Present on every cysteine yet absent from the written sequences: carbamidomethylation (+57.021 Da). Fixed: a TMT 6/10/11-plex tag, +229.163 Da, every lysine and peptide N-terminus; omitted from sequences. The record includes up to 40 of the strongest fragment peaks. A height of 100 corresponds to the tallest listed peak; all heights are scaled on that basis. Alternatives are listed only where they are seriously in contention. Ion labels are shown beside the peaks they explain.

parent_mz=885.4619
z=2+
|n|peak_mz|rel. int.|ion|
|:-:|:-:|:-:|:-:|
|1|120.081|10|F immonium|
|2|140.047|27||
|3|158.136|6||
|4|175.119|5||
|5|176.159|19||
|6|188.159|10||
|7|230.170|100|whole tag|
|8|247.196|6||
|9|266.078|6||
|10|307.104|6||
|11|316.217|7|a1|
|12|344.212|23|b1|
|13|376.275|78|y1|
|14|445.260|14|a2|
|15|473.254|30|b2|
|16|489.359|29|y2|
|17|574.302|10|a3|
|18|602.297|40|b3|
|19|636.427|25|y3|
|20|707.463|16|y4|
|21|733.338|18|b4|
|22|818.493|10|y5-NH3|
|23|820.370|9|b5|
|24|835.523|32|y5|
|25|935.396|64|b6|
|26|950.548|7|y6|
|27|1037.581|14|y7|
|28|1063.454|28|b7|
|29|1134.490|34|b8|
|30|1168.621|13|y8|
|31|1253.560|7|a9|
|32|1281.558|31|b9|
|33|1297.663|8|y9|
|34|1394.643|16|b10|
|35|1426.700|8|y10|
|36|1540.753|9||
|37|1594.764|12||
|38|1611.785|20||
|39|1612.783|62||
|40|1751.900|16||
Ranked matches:
* NEEMSDQAFIK, probability 0.99
Modifications: only the fixed ones
Elemental formula: C71[13C]8H126N16[15N]2O25S
Calculated monoisotopic mass: 1768.9071 Da
Explained intensity: 77%
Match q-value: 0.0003
Source protein: UDENN domain-containing protein (NEMVEDRAFT_v1g187863, A7SBG2)
Position in protein: 248-258
Species: Nematostella vectensis
Observed mass: 1768.909 Da

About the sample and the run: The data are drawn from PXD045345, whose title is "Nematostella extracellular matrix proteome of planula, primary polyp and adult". The analysed material came from Nematostella vectensis. Proteins were cut into peptides with trypsin. The experiment used Q Exactive as its mass spectrometer.